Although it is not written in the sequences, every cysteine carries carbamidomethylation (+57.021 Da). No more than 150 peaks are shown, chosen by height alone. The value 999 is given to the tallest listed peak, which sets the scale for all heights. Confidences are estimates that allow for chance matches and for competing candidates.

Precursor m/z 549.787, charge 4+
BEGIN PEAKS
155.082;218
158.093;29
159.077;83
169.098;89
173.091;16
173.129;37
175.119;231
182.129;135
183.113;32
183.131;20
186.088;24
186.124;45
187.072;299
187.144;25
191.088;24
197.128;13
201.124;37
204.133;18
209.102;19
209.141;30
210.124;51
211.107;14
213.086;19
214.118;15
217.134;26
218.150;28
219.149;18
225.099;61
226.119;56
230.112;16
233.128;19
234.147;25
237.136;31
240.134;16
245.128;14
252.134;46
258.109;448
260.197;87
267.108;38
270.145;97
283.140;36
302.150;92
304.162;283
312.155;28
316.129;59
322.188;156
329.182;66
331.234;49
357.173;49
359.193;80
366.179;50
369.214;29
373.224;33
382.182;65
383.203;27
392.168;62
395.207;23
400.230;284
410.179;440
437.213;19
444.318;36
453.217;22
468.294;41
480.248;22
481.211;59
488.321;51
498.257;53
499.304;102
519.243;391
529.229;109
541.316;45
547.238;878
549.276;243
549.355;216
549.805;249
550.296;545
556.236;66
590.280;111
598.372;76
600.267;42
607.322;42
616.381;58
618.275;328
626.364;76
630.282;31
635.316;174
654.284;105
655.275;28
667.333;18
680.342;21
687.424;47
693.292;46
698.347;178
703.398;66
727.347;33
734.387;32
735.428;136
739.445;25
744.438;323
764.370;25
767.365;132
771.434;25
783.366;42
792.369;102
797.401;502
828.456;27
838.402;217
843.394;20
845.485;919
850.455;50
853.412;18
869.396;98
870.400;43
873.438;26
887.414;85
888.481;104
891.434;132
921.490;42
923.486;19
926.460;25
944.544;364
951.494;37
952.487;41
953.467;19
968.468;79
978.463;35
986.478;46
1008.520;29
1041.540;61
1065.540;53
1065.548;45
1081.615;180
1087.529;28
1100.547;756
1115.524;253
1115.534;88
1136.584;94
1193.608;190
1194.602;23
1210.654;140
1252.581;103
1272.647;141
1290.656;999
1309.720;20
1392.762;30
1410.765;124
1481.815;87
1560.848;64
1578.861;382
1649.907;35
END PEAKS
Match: HSGGAHAPATVEHVTGAQSLIR
ID confidence: secure
Cleavages seen: 15 of 21 | From protein: Acetolactate synthase (ilvB2, A0ABY3YXL5) | Neutral mass: 2195.119 Da
Ions assigned: 155.082 AT-H2O internal, 158.093 y1-NH3+, 159.077 TG internal, 169.098 AP internal, 173.091 AT internal, 173.129 TV-CO internal, 175.119 y1+, 183.113 TV-H2O internal, 186.088 GGA internal, 201.124 TV internal, 209.102 AH internal, 209.141 HV-CO internal, 225.099 b2+, 230.112 TGA internal, 237.136 HV internal, 240.134 APA internal, 252.134 PAT-H2O internal, 267.108 EH internal, 270.145 PAT internal, 329.182 QSL internal, 366.179 VEH internal, 369.214 PATV internal, 382.182 a5+, 392.168 b5-H2O+, 395.207 HVTG internal, 410.179 b5+, 488.321 y4+, 498.257 PATVE internal, 519.243 a6+, 529.229 b6-H2O+, 541.316 y10++, 547.238 b6+, 590.280 a7+, 598.372 y5-H2O+, 600.267 b7-H2O+, 616.381 y5+, 618.275 b7+, 635.316 PATVEH internal, 744.438 y7+, 828.456 y8-NH3+, 845.485 y8+, 869.396 b10-H2O+, 870.400 b10-H2O+ 13C, 887.414 b10+, 968.468 b11-H2O+, 986.478 b11+, 1081.615 y10+, 1087.529 a12+, 1115.524 b12+, 1210.654 y11+, 1252.581 b13+, 1309.720 y12+, 1392.762 y13-H2O+, 1410.765 y13+, 1481.815 y14+, 1560.848 y15-H2O+, 1578.861 y15+, 1649.907 y16+

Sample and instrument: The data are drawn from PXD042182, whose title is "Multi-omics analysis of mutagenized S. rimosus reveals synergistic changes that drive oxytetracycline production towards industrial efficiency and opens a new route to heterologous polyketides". The sample comes from Streptomyces rimosus subsp. rimosus. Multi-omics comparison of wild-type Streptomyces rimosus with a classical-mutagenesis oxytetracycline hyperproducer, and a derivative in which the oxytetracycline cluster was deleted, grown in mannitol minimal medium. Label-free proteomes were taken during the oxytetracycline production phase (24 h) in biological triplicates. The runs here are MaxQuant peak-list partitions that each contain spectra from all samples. Experimental condition: material: cells. The peptides result from digestion with trypsin. The experiment used Q Exactive HF as its mass spectrometer. Processing: isotope clusters collapsed and converted to charge 1; other peaks left as measured.